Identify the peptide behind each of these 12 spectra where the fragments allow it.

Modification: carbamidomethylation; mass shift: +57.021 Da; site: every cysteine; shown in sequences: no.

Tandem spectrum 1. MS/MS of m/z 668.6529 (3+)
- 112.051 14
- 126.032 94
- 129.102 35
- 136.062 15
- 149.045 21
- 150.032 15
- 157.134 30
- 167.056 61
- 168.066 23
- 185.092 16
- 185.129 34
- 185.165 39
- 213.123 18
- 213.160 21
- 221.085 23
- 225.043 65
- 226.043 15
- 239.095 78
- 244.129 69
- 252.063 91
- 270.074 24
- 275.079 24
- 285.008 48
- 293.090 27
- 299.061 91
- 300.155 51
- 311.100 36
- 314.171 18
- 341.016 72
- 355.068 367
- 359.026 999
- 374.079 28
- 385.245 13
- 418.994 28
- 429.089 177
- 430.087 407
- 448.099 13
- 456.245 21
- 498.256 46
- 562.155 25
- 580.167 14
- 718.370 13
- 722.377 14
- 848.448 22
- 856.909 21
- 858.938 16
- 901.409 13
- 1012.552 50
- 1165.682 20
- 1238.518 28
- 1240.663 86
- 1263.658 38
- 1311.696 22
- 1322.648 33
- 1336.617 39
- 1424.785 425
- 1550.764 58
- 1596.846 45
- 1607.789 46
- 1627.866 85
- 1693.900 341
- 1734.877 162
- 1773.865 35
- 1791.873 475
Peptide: unknown

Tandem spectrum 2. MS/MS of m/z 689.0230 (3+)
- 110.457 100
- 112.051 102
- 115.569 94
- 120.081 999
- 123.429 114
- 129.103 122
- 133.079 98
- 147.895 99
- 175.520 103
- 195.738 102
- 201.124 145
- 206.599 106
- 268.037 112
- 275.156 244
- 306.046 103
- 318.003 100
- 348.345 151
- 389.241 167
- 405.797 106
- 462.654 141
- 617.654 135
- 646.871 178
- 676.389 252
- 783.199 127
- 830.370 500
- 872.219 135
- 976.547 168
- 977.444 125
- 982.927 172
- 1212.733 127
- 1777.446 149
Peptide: VPMTQGSEFIGELSTVIEK
Confidence: 60%
Fragment matches:
imm(F): 120.081
b8: 830.370
y6: 676.389
y3: 389.241
b9: 977.444
y1-H2O: 129.103

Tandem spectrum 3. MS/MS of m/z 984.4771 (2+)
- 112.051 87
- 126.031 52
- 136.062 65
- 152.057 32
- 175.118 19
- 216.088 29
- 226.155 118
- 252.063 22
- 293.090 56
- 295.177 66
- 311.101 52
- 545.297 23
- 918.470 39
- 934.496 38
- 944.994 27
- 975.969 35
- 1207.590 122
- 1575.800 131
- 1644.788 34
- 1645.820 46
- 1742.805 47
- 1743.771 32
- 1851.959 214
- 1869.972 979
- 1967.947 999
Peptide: KPS[+79.9663]GPTISADEFLELQR
Confidence: 85%
Fragment matches:
precursor: 1967.947
y14: 1575.800
y10: 1207.590
b2: 226.155
b3-H3PO4: 295.177
y15: 1742.805
y7: 934.496
precursor-NH3^2: 975.969
y4: 545.297
y1: 175.118

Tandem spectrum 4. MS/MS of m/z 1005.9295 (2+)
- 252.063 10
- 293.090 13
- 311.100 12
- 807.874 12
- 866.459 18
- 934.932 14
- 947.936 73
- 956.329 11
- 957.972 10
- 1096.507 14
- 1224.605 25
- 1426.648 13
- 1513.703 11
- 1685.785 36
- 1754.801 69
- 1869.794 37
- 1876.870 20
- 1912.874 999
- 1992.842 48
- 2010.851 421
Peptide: TGS[+79.9663]ATSSDKDDTTTSISTR
Confidence: 65%
Also possible: T[+79.9663]GSATSSDKDDTTTSISTR [20%]
Fragment matches, assuming the first:
precursor: 2010.851
y17-H3PO4: 1754.801
y16: 1685.785
y11: 1224.605
y8: 866.459
y10: 1096.507
y13: 1426.648
y15^2: 807.874
y14: 1513.703

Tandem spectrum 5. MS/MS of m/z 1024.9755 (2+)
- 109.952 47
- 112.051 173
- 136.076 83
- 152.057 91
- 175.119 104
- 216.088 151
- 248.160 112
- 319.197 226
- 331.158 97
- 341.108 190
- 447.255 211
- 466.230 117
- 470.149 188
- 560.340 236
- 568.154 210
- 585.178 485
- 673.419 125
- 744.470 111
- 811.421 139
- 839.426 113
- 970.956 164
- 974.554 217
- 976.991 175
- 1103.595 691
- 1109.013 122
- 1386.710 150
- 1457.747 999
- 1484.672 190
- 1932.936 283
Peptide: ATTGYAS[+79.9663]DVETEALLQATK
Confidence: 99%
Fragment matches:
y14-H3PO4: 1457.747
y10: 1103.595
y5: 560.340
y3: 319.197
y9: 974.554
y4: 447.255
y13: 1484.672
y13-H3PO4: 1386.710
y6: 673.419
y16-H3PO4^2: 839.426
y2: 248.160
y7: 744.470
b4: 331.158
imm(Y): 136.076

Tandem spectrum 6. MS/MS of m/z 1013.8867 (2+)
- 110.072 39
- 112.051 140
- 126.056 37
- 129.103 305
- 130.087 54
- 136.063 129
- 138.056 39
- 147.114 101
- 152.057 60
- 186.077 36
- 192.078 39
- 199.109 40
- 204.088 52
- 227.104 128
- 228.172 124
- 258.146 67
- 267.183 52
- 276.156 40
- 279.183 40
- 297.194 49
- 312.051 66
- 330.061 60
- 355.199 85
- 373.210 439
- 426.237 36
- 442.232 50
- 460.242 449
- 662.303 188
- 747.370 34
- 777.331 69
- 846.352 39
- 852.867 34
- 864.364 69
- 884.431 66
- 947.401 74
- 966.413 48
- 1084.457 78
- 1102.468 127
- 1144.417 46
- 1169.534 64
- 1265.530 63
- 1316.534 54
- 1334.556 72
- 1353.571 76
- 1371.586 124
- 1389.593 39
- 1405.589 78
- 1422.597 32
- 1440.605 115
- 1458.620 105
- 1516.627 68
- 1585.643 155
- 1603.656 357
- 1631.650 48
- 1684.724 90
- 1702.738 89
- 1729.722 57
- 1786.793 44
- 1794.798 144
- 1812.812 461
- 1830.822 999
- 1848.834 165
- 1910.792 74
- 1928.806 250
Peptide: KVS[+79.9663]EASYHT[+79.9663]SDSDSPEK
Confidence: 55%
Also possible: KVS[+79.9663]EAS[+79.9663]YHTSDSDSPEK [35%]; KVS[+79.9663]EASYHTS[+79.9663]DSDSPEK [10%]
Fragment matches, assuming the first:
y4: 460.242
y3: 373.210
y1-H2O: 129.103
y6: 662.303
b2: 228.172
y1: 147.114
y3-H2O: 355.199
y10-H3PO4: 1084.457
y13-H3PO4: 1405.589
y9-H3PO4: 947.401
y12-H3PO4: 1334.556
y7: 777.331
y8: 864.364
y2-H2O: 258.146
b8-H3PO4: 884.431
y1-NH3: 130.087
y4-H2O: 442.232
b3-H3PO4: 297.194
y2: 276.156
y8-H2O: 846.352
imm(H): 110.072
b4-H3PO4: 426.237
b7-H3PO4: 747.370

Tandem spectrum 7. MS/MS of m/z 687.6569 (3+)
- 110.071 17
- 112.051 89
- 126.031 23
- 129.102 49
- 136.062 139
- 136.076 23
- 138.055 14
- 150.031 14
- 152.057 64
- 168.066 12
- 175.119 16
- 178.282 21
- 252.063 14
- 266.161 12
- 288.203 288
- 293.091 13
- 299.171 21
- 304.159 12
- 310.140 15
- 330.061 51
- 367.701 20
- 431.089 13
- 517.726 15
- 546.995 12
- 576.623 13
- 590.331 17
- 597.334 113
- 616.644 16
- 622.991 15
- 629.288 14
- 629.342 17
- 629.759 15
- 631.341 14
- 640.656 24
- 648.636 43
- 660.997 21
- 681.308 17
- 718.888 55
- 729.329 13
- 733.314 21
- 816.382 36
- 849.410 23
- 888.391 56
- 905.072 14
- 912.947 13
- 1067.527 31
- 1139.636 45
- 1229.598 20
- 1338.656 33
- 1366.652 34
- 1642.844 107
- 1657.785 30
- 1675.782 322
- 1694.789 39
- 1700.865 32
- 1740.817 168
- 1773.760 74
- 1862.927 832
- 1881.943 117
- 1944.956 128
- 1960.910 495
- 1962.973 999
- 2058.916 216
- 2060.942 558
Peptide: KT[+79.9663]RPTSQDFADHPPDLR
Confidence: 40%
Also possible: KTRPTS[+79.9663]QDFADHPPDLR [30%]; KTRPT[+79.9663]SQDFADHPPDLR [20%]
Fragment matches, assuming the first:
precursor: 2060.942
b15-H3PO4: 1675.782
y2: 288.203
y5: 597.334
b15: 1773.760
b12-H3PO4: 1366.652
y9: 1067.527
y5^2: 299.171
y6^2: 367.701
b11-H3PO4: 1229.598
imm(H): 110.071
y1: 175.119
b2-NH3: 293.091

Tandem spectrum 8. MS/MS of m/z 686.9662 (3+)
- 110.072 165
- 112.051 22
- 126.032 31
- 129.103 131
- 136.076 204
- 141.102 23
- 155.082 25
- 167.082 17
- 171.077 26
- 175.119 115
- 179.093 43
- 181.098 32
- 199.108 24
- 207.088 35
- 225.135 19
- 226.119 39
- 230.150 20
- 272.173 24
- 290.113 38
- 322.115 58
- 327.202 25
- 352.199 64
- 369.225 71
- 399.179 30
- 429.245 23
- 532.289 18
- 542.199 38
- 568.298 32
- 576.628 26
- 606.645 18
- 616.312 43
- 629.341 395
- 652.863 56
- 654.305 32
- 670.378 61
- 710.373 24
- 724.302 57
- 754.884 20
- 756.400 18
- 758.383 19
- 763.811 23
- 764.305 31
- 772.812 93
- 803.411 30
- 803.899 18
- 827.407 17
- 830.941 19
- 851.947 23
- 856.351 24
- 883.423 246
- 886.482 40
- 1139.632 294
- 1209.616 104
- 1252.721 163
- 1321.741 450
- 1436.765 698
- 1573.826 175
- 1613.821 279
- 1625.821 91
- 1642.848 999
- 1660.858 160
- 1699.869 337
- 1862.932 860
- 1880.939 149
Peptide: YGS[+79.9663]HDS[+79.9663]LPRKEPYPPR
Confidence: 99%
Fragment matches:
y12-H3PO4: 1436.765
y11-H3PO4: 1321.741
y5: 629.341
y9: 1139.632
imm(Y): 136.076
y13-H3PO4: 1573.826
imm(H): 110.072
y10: 1252.721
y1: 175.119
y3: 369.225
y3-NH3: 352.199
y7: 886.482
b3-H3PO4: 290.113
b5-H3PO4: 542.199
precursor-H3PO4^3: 654.305
b12^2: 764.305
y2: 272.173
y6: 758.383
y4: 532.289
y13-H2O^2: 827.407

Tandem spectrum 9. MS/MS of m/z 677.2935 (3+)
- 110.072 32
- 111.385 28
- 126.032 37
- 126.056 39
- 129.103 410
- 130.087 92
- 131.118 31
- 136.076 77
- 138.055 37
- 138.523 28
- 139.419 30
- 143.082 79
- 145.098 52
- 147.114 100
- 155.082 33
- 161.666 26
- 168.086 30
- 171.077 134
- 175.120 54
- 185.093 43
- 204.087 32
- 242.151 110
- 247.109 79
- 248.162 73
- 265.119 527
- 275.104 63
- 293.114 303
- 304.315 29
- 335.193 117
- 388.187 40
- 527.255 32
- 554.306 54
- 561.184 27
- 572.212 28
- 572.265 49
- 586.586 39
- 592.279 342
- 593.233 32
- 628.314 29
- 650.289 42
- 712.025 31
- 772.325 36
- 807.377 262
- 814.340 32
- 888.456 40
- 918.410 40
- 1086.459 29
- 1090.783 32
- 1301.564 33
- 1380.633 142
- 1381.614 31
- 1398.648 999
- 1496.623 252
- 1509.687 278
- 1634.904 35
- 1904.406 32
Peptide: EYIQPSADRPNS[+79.9663]PCSTK
Confidence: 98%
Fragment matches:
y13-H3PO4: 1398.648
a2: 265.119
y1-H2O: 129.103
y5: 592.279
b2: 293.114
y13: 1496.623
y3: 335.193
internal IQ: 242.151
y1: 147.114
y1-NH3: 130.087
imm(Y): 136.076
y2: 248.162
b2-H2O: 275.104
y10-H3PO4^2: 572.265
internal PS: 185.093
b3-H2O: 388.187

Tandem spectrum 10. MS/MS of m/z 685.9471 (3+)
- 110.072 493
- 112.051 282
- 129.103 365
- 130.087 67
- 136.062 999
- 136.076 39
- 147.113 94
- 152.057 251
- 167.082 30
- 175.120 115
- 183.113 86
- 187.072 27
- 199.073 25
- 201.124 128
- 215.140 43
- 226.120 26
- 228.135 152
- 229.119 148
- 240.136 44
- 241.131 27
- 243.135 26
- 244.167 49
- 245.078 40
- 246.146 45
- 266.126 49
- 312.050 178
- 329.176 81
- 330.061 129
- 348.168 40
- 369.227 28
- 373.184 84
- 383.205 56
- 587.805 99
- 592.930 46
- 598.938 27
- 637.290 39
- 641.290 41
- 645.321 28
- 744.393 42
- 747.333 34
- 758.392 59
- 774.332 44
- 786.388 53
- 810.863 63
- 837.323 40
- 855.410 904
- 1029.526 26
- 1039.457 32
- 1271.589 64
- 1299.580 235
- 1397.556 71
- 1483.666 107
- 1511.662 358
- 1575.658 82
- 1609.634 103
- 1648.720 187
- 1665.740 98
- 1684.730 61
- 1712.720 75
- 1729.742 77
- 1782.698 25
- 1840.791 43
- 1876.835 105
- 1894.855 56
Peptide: TRDAGRES[+79.9663]PTMDM[+15.9949]EHQV
Confidence: 85%
Also possible: TRDAGRES[+79.9663]PTM[+15.9949]DMEHQV [10%]; TRDAGRESPT[+79.9663]MDM[+15.9949]EHQV [5%]
Fragment matches, assuming the first:
b8-H3PO4: 855.410
imm(H): 110.072
b12-H3PO4: 1299.580
y2-H2O: 228.135
y2-NH3: 229.119
b14-CH4SO: 1609.634
b3: 373.184
b14-H3PO4: 1575.658
b6^2: 329.176
b15-H3PO4: 1712.720
b12: 1397.556
a7: 758.392
y3: 383.205
b7: 786.388
y2: 246.146
b16-H3PO4: 1840.791
b14^2: 837.323
y9-CH4SO: 1039.457
b2-NH3: 241.131

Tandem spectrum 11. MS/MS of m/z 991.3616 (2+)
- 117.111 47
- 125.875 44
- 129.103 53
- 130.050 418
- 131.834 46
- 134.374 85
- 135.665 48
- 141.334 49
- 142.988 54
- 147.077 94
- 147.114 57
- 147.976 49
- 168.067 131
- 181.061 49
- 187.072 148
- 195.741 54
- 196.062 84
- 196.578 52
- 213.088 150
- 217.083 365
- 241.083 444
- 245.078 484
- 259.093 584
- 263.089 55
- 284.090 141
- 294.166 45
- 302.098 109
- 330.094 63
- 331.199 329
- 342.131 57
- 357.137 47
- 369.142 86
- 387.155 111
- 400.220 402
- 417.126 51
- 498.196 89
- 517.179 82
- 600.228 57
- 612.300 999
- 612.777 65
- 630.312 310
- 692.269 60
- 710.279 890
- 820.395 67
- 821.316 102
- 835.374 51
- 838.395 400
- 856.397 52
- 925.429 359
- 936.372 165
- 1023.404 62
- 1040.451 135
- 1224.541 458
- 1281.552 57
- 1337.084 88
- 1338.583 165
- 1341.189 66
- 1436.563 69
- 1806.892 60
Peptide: DEDGEGGPSDSPEPDS[+79.9663]PSK
Confidence: 95%
Fragment matches:
y6-H3PO4: 612.300
y6: 710.279
b2: 245.078
y12-H3PO4: 1224.541
y4-H3PO4: 400.220
y8-H3PO4: 838.395
a2: 217.083
y9-H3PO4: 925.429
y3: 331.199
y8: 936.372
y14-H3PO4: 1338.583
internal PD: 213.088
internal GE: 187.072
internal EDG-H2O: 284.090
y10-H3PO4: 1040.451
internal PSDS: 387.155
internal EDG: 302.098
y7-H2O: 821.316
y4: 498.196
y14: 1436.563
y12-H3PO4^2: 612.777
y9: 1023.404
y6-H2O: 692.269
y1: 147.114
internal EPD: 342.131
y13-H3PO4: 1281.552
y1-H2O: 129.103
b4: 417.126

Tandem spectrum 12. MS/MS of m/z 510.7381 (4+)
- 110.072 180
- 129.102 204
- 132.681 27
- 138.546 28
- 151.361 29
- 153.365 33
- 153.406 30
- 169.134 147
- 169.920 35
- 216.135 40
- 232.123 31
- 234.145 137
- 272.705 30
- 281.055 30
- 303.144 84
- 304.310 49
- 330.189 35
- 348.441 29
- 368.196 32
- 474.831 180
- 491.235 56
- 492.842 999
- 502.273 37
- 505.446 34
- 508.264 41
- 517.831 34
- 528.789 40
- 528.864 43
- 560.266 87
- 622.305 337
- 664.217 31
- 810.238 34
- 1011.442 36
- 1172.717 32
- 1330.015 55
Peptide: KGQGHNLPVGTSHS[+79.9663]PNDSK
Confidence: 70%
Also possible: KGQGHNLPVGTS[+79.9663]HSPNDSK [15%]; KGQGHNLPVGT[+79.9663]SHSPNDSK [5%]
Fragment matches, assuming the first:
b6: 622.305
y1-H2O: 129.102
imm(H): 110.072
y2: 234.145
y5: 560.266
b6-NH3^2: 303.144
b5-NH3: 491.235
b5: 508.264
y2-H2O: 216.135
y10-H3PO4: 1011.442
b10^3: 330.189
b7^2: 368.196

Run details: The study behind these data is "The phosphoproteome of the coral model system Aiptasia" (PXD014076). The sample material stems from Exaiptasia diaphana. Phosphoproteomics of the sea anemone Aiptasia comparing aposymbiotic (symbiont-free) and symbiotic anemones. Urea lysis, FASP trypsin/Lys-C digestion, high pH reversed-phase fractionation, TiO2 phosphopeptide enrichment, nanoLC on C18 with Q Exactive HF (DDA) or Orbitrap Fusion Lumos (DIA). Enzyme used for proteolysis: trypsin. Note that fragments of known charge are reported as if singly charged.